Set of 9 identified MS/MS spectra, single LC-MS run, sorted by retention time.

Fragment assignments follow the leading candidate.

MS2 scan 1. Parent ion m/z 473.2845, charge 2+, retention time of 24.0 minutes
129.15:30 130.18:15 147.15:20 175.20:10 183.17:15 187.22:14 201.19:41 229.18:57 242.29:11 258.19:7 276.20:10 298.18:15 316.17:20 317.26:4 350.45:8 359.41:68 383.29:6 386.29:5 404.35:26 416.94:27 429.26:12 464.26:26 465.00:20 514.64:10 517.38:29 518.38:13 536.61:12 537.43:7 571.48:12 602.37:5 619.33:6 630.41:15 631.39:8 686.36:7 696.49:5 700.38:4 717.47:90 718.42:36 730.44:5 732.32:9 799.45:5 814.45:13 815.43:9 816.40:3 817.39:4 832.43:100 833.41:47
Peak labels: 129.15 -> y(1)-18 | 147.15 -> y(1) | 201.19 -> a(2) | 229.18 -> b(2) | 258.19 -> y(2)-18 | 276.20 -> y(2) | 298.18 -> b(3)-18 | 316.17 -> b(3) | 359.41 -> y(6)^2+ | 386.29 -> y(3)-18 | 404.35 -> y(3) | 416.94 -> y(7)^2+ | 429.26 -> b(4) | 464.26 -> p-18^2+ | 517.38 -> y(4) | 518.38 -> y(4) isotope | 630.41 -> y(5) | 631.39 -> y(5) isotope | 700.38 -> y(6)-17 | 717.47 -> y(6) | 718.42 -> y(6) isotope | 799.45 -> b(7) | 814.45 -> y(7)-18 | 832.43 -> y(7) | 833.41 -> y(7) isotope
Candidate: IDSLLKEK
Match probability: 0.99

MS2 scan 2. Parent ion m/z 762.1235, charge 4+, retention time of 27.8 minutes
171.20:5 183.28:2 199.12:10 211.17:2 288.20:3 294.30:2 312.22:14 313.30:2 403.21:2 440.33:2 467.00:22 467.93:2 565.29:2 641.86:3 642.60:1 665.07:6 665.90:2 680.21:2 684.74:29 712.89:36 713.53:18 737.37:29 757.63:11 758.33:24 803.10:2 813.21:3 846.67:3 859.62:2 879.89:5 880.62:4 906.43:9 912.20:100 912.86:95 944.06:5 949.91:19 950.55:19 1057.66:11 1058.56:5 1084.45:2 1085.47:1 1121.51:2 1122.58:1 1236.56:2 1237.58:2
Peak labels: 171.20 -> a(2) | 199.12 -> b(2) | 312.22 -> b(3) | 467.00 -> y(8)^2+ | 641.86 -> y(17)^3+ | 665.07 -> y(12)^2+ | 680.21 -> y(18)^3+ | 757.63 -> p-18^4+ | 803.10 -> b(14)^2+ | 879.89 -> y(23)^3+ | 906.43 -> y(24)-18^3+ or y(24)-17^3+ | 949.91 -> y(25)^3+ | 1057.66 -> b(19)^2+
Candidate: TPLPTVNERDTENHISHGDGRQEVTSR
Match probability: 0.90
Protein match: MAP/microtubule affinity-regulating kinase 3 (Mark3, Q03141)

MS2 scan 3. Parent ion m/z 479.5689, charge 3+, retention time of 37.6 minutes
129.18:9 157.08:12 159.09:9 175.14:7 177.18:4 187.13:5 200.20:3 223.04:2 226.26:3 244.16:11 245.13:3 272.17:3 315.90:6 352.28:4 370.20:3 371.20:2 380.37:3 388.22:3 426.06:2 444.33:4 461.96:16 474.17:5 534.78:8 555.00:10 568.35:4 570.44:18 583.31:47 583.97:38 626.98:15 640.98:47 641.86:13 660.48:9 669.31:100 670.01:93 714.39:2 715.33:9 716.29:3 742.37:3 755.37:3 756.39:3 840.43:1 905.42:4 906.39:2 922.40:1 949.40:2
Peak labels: 129.18 -> a(2) | 157.08 -> b(2) | 159.09 -> imm(W) | 175.14 -> y(1) | 244.16 -> a(3) | 272.17 -> b(3) | 315.90 -> y(5)^2+ | 380.37 -> y(6)^2+ | 444.33 -> y(3) | 461.96 -> y(7)^2+ | 555.00 -> y(8)^2+ | 583.31 -> y(9)^2+ | 640.98 -> y(10)^2+ | 669.31 -> y(11)^2+ | 742.37 -> y(6)-17 | 905.42 -> y(7)-17 | 906.39 -> y(7)-17 isotope | 922.40 -> y(7)
Candidate: VGDGWYEGERLR
Match probability: 0.99
Protein match: Rho guanine nucleotide exchange factor 26 (Arhgef26, D3YYY8)

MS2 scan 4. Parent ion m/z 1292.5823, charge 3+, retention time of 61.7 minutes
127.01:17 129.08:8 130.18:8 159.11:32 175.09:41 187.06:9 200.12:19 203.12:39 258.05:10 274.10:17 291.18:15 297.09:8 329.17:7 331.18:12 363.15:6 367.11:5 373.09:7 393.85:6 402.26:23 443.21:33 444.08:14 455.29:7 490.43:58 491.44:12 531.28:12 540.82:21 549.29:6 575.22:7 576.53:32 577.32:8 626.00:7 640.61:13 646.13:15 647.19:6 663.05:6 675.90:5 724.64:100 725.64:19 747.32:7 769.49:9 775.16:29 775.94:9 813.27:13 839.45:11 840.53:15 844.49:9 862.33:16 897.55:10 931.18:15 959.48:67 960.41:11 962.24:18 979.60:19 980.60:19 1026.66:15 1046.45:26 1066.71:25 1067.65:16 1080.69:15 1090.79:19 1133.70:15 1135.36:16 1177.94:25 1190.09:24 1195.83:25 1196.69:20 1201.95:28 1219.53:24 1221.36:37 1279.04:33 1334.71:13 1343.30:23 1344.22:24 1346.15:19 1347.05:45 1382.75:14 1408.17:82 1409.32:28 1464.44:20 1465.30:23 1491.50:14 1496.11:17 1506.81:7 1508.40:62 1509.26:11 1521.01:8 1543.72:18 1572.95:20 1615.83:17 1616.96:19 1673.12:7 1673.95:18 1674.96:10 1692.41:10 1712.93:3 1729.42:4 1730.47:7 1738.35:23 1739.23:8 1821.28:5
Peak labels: 129.08 -> y(1)-18 | 130.18 -> y(1)-17 | 175.09 -> a(2) | 200.12 -> y(2)-18 | 203.12 -> b(2) | 274.10 -> b(3) | 329.17 -> y(3)-17 | 367.11 -> b(7)^2+ | 402.26 -> b(4) | 443.21 -> y(4) | 444.08 -> y(4) isotope | 490.43 -> y(9)^2+ | 531.28 -> b(5) | 540.82 -> y(10)^2+ | 576.53 -> y(11)^2+ | 640.61 -> y(12)^2+ | 646.13 -> b(6) | 647.19 -> b(6) isotope | 675.90 -> y(13)^2+ | 724.64 -> y(14)^2+ | 769.49 -> y(7) | 775.16 -> y(15)^2+ | 839.45 -> y(16)^2+ | 862.33 -> b(8) | 979.60 -> y(9) | 1080.69 -> y(10) | 1090.79 -> y(20)^2+ | 1133.70 -> y(11)-18 | 1177.94 -> y(22)^2+ | 1221.36 -> y(23)^2+ | 1279.04 -> y(24)^2+ | 1343.30 -> y(25)^2+ | 1464.44 -> y(27)^2+ | 1615.83 -> y(30)^2+ | 1673.12 -> y(31)^2+
Candidate: AMAQEDSESLEEDSSSEEEDETPAQATPLGRLPQAK
Match probability: 0.99
Protein match: Treacle protein (Tcof1, O08784)

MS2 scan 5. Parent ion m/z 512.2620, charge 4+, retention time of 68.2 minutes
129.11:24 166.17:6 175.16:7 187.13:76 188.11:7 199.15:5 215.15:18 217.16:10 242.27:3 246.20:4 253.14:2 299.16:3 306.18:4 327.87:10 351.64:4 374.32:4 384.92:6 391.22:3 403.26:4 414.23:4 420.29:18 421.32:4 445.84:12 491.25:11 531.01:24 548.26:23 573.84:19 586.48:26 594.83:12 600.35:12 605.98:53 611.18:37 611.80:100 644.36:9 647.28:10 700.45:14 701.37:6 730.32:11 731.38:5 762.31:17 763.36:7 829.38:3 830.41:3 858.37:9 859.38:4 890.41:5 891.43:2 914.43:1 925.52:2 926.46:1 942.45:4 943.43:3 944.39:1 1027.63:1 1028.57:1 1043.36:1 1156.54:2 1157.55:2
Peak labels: 175.16 -> y(1) | 187.13 -> a(2) | 215.15 -> b(2) | 246.20 -> y(4)^2+ | 306.18 -> y(2) | 420.29 -> y(3) | 421.32 -> y(3) isotope | 445.84 -> y(8)^2+ | 491.25 -> y(4) | 531.01 -> y(10)^2+ | 548.26 -> y(5) | 573.84 -> y(15)^3+ | 594.83 -> y(11)^2+ | 611.80 -> y(16)^3+ | 644.36 -> y(17)^3+ | 647.28 -> y(6) | 700.45 -> b(12)^2+ | 730.32 -> b(6) | 731.38 -> b(6) isotope | 762.31 -> y(7) | 763.36 -> y(7) isotope | 858.37 -> b(7) | 859.38 -> b(7) isotope | 890.41 -> y(8) | 891.43 -> y(8) isotope | 1156.54 -> b(10) | 1157.55 -> b(10) isotope
Candidate: DVLRDMQQGLKDVGANMR
Match probability: 0.99
Protein match: Transmembrane and coiled-coil domains protein 2 (Tmcc2, Q80W04)

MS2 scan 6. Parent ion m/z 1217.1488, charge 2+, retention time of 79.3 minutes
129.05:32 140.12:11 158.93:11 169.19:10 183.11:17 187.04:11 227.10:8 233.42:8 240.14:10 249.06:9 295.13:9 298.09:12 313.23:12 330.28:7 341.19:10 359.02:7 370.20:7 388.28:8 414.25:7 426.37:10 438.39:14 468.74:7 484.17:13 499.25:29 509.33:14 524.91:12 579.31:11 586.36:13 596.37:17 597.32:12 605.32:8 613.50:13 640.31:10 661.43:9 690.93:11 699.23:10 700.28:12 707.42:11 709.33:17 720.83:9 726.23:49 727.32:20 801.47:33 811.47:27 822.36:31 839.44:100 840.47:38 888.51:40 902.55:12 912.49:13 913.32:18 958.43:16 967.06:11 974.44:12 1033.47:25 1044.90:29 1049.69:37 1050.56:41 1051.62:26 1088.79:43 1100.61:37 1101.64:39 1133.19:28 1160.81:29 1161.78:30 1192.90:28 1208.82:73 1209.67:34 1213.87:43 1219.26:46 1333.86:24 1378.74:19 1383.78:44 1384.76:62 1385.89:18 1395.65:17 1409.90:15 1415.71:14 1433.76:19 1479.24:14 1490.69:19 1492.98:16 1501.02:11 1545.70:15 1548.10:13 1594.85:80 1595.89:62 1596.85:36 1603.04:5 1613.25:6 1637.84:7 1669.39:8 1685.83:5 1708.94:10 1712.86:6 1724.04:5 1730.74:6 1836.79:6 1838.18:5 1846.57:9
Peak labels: 129.05 -> y(1)-18 | 183.11 -> a(2) | 298.09 -> b(3) | 313.23 -> y(3)-18 | 426.37 -> b(4) | 499.25 -> y(5) | 579.31 -> b(6)-18 | 586.36 -> y(6) | 597.32 -> b(6) | 700.28 -> y(7) | 709.33 -> b(7)-17 | 726.23 -> b(7) | 727.32 -> b(7) isotope | 801.47 -> y(8) | 811.47 -> a(8) | 822.36 -> b(8)-17 | 839.44 -> b(8) | 840.47 -> b(8) isotope | 888.51 -> y(9) | 1033.47 -> b(10)-17 | 1050.56 -> b(10) | 1051.62 -> b(10) isotope | 1100.61 -> y(11) | 1160.81 -> y(23)^2+ | 1383.78 -> y(14) | 1415.71 -> b(14)-17 | 1545.70 -> b(15) | 1594.85 -> y(16) | 1595.89 -> y(16) isotope
Candidate: LPSQGNELPNPSVVLSTNSPAALK
Match probability: 0.99
Protein match: Rho guanine nucleotide exchange factor 26 (Arhgef26, D3YYY8)

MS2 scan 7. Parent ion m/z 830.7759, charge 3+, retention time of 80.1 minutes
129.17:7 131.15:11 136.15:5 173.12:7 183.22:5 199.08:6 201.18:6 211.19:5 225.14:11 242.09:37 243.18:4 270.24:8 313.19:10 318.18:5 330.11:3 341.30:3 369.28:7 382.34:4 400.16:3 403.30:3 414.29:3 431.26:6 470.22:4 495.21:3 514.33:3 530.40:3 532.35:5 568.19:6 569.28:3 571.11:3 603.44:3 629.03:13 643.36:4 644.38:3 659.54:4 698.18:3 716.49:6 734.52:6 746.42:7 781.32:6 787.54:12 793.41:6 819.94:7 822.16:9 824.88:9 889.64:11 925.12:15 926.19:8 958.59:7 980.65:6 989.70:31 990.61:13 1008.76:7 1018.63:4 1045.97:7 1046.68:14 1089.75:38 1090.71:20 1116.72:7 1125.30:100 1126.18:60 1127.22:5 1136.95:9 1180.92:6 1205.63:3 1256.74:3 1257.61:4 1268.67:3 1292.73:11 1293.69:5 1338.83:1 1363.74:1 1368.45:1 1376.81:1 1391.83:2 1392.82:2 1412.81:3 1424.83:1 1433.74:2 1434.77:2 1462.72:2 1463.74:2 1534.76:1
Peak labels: 225.14 -> b(2)-17 | 242.09 -> b(2) | 313.19 -> b(3) | 400.16 -> b(4) | 403.30 -> y(3) | 495.21 -> b(5)-18 | 514.33 -> y(4)-18 | 532.35 -> y(4) | 603.44 -> y(10)^2+ | 643.36 -> b(12)^2+ | 716.49 -> y(6) | 787.54 -> y(21)-17^3+ or y(21)-18^3+ | 824.88 -> p-18^3+ | 889.64 -> y(15)^2+ | 925.12 -> y(16)^2+ | 989.70 -> y(17)^2+ | 1045.97 -> y(18)^2+ | 1089.75 -> y(19)^2+ | 1125.30 -> y(20)^2+ | 1205.63 -> y(10) | 1433.74 -> y(12)
Candidate: LQASIEASQELDKVFDAIEQKK
Match probability: 0.99
Protein match: Inverted formin-2 (Inf2, Q0GNC1)

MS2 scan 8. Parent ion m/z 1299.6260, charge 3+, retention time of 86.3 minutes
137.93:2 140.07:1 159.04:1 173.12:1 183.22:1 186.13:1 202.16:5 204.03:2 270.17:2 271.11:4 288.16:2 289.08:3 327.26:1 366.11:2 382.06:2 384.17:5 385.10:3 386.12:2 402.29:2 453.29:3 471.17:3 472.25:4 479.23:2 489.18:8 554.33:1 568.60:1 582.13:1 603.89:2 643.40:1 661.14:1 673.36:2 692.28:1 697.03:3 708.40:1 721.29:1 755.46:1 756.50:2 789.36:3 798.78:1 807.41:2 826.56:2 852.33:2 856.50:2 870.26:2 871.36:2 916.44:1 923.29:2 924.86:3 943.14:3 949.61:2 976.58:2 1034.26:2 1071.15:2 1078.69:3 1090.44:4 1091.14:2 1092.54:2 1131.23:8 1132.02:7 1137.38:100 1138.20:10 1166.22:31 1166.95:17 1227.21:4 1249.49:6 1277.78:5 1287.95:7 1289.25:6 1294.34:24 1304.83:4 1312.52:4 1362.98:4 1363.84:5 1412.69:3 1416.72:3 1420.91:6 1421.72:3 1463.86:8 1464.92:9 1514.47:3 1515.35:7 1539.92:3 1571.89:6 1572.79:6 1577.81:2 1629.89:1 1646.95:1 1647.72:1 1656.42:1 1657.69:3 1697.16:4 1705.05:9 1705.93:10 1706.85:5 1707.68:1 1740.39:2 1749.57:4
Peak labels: 202.16 -> b(2) | 271.11 -> b(3)-18 | 289.08 -> b(3) | 384.17 -> b(4)-18 | 402.29 -> b(4) | 472.25 -> b(5)-17 | 489.18 -> b(5) | 603.89 -> y(9)^2+ | 697.03 -> y(11)^2+ | 756.50 -> b(8) | 949.61 -> y(7) | 1078.69 -> y(8) | 1090.44 -> y(19)^2+ | 1137.38 -> y(32)^3+ | 1166.22 -> y(33)^3+ | 1514.47 -> y(28)^2+ | 1705.05 -> y(32)^2+
Candidate: NSSLSPGLNTSNGDGSETETTSAILASVKEQELQFER
Match probability: 0.99
Protein match: Catenin delta-2 (Ctnnd2, O35927)

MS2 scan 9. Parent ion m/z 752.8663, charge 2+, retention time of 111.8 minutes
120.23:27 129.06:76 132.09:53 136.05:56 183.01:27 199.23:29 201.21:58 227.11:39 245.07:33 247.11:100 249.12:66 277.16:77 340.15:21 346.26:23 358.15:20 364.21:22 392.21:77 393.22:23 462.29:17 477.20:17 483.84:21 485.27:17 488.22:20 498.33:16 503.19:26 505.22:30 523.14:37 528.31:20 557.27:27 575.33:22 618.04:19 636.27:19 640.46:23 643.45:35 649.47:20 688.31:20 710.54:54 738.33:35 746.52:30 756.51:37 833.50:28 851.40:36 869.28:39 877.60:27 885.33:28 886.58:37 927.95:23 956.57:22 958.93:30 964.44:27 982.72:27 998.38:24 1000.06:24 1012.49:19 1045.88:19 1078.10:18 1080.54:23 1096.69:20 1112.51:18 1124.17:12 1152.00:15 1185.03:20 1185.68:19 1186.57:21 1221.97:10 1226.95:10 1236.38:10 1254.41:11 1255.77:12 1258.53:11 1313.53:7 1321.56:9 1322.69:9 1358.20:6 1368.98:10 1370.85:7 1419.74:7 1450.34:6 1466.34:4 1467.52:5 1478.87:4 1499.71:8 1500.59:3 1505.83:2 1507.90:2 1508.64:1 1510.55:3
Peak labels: 120.23 -> imm(F) | 132.09 -> y(1) | 247.11 -> y(2) | 249.12 -> a(2) | 277.16 -> b(2) | 346.26 -> b(3)-18 | 358.15 -> y(3)-18 | 364.21 -> b(3) | 477.20 -> b(4)-18 | 505.22 -> y(4)-18 | 523.14 -> y(4) | 636.27 -> y(5) | 738.33 -> b(7)-18 | 756.51 -> b(7) | 851.40 -> b(8)-18 | 869.28 -> b(8) | 964.44 -> b(9)-18 | 1258.53 -> b(11)
Candidate: YLSMSSSIIFEDI
Match probability: 0.99
Protein match: G-protein coupled receptor-associated protein LMBRD2 (Lmbrd2, Q8C561)

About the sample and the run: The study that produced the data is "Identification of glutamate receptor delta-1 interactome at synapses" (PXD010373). This sample is of Mus musculus origin. Sample details: strain: Swiss; material: brain synaptic membrane fraction; time: postnatal day 15; extract: immunoprecipitation, on-bead tryptic digest. The protease used was trypsin. Acquired on Orbitrap Fusion Lumos with HCD. The fragment scans are low resolution (about ±0.5 m/z).